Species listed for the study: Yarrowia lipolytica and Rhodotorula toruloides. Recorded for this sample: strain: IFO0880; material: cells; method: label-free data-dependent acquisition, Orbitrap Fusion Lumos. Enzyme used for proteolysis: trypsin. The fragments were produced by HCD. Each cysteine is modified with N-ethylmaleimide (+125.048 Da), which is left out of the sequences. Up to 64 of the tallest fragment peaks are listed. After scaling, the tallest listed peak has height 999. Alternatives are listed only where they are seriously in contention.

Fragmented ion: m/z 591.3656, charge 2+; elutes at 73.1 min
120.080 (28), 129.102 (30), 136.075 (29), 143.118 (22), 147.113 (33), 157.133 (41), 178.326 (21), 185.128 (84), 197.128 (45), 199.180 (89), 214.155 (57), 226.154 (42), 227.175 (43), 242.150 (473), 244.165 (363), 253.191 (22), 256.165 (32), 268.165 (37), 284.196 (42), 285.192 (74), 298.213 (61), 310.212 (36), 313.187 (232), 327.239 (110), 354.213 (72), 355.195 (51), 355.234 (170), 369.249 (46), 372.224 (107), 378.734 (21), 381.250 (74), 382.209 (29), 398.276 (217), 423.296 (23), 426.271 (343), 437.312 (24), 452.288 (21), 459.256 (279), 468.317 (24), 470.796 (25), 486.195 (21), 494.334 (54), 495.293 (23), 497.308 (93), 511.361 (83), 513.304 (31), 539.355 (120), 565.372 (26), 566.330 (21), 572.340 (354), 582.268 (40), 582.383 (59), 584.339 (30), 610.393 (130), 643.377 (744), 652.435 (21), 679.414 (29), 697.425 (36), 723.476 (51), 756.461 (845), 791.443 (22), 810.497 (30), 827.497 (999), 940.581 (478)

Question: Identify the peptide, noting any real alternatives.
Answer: AGILALALSQPK
Estimated confidence: 99%

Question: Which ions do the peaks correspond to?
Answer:
129.102: y(1)-H2O
147.113: y(1)
157.133: internal LA-CO
185.128: internal LA
199.180: internal IL-CO
214.155: a(3)
226.154: y(2)-H2O
227.175: internal IL
242.150: b(3)
244.165: y(2)
256.165: internal ALA
284.196: internal GIL
298.213: internal ILA
313.187: y(6)-H2O 2+
327.239: a(4)
354.213: y(3)-H2O
355.195: y(3)-NH3
355.234: b(4)
369.249: internal LALA
372.224: y(3)
378.734: y(7) 2+
398.276: a(5)
426.271: b(5)
459.256: y(4)
470.796: y(9) 2+
511.361: a(6)
539.355: b(6)
572.340: y(5)
610.393: b(7)
643.377: y(6)
723.476: b(8)
756.461: y(7)
827.497: y(8)
940.581: y(9)

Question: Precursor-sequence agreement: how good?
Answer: The error is -1.1 ppm relative to the theoretical m/z of 591.3663.

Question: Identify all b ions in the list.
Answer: b3, b4, b5, b6, b7 and b8.